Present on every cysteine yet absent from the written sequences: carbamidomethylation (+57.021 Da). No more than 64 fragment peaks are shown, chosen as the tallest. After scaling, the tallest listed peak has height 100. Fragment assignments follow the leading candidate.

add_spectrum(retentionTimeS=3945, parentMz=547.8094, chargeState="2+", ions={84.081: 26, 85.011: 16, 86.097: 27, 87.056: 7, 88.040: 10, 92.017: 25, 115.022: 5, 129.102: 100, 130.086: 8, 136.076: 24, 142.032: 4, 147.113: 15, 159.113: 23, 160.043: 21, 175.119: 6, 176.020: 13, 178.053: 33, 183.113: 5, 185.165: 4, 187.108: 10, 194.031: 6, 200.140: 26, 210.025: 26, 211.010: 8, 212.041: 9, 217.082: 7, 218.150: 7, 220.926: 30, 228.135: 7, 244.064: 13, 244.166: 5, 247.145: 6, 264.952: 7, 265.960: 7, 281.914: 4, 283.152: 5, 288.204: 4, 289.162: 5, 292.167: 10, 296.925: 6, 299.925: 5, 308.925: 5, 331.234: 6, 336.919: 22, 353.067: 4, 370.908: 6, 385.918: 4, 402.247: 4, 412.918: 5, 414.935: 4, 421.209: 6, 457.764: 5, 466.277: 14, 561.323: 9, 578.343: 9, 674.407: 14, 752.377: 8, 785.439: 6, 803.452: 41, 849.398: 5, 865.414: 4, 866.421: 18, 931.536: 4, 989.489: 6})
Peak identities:
84.081 → Imm-K-NH3
86.097 → Imm-L/I
129.102 → y1-H2O+
130.086 → y1-NH3+
136.076 → Imm-Y
147.113 → y1+
200.140 → y2-H2O+
218.150 → y2+
292.167 → b2+
331.234 → y3+
421.209 → b3+
457.764 → y8-NH3++
466.277 → y8++
561.323 → y5+
674.407 → y6+
785.439 → y7-H2O+
803.452 → y7+
931.536 → y8+
Leading candidate: YKELTELAK
Assignment confidence: confident
Other contenders: none found
Formula: C50H83N11O16 | Error: +2.1 ppm | Explained intensity: 44% | Bond coverage: 7 of 8 | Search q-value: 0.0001 | From protein: Spectrin beta chain (beta-Spec, Q00963) | Species: Drosophila melanogaster | Residues the ladder does not order: T5-E6

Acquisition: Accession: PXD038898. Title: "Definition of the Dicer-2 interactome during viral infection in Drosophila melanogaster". Source species: Drosophila melanogaster. The study maps in vivo protein partners of Dicer-2 in adult fruit flies by anti-GFP immunoprecipitation and mass spectrometry. Dicer-2 null flies complemented with wild-type, helicase-mutant or RNase III-mutant GFP::Dicer-2 were compared with control lines (wild-type and GFP-expressing) after mock (TRIS) or Drosophila C virus injection, in triplicate. The sample: material: whole adult flies; extract: anti-GFP immunoprecipitate. Digested with trypsin. MS instrument: Q Exactive.